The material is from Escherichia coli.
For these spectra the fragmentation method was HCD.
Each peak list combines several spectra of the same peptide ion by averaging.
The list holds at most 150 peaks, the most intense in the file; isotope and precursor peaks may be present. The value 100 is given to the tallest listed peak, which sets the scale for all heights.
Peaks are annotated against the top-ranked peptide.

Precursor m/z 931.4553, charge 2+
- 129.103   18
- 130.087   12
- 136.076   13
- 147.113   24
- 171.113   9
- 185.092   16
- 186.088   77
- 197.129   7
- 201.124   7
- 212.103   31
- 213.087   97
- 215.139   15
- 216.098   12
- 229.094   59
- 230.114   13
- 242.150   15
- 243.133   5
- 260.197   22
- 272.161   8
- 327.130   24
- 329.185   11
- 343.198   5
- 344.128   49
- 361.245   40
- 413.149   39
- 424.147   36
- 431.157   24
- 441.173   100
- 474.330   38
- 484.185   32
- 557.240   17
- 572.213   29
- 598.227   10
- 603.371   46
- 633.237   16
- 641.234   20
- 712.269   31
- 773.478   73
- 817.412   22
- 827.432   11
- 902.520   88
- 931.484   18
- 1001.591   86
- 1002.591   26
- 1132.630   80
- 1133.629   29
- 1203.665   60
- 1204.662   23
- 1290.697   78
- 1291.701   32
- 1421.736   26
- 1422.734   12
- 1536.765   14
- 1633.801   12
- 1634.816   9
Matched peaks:
147.113: y1
260.197: y2
361.245: y3
474.330: y4
603.371: y5
773.478: y7
902.520: y8
1001.591: y9
1132.630: y10
1203.665: y11
1290.697: y12
1421.736: y13
1536.765: y14
817.412: y15++
229.094: b2
441.173: b4
572.213: b5
129.103: y1-H2O
130.087: y1-NH3
424.147: b4-NH3
641.234: b6-H2O
712.269: b7-H2O
171.113: internal-GI
185.092: internal-PD-CO
197.129: internal-LT-H2O
212.103: internal-NP
213.087: internal-PD
215.139: internal-LT
243.133: internal-IE
327.130: internal-NPD
344.128: internal-PDM
431.157: internal-PDMS
633.237: internal-PDMSAM
1002.591: y9 iso1
1133.629: y10 iso1
1204.662: y11 iso1
1291.701: y12 iso1
1422.734: y13 iso1
Proposed peptide: [+43.0058]-ANPDMSAMVEGIELTLK (confidence 0.99)
Chemical formula: C78H132N20O28S2
Explained intensity: 82%
Backbone bonds with an ion: 14 of 16
Source protein: Protein GrpE (grpE, P09372)
Location: 112-128
Species: Escherichia coli
Order taken from the database: A1-N2, G11-I12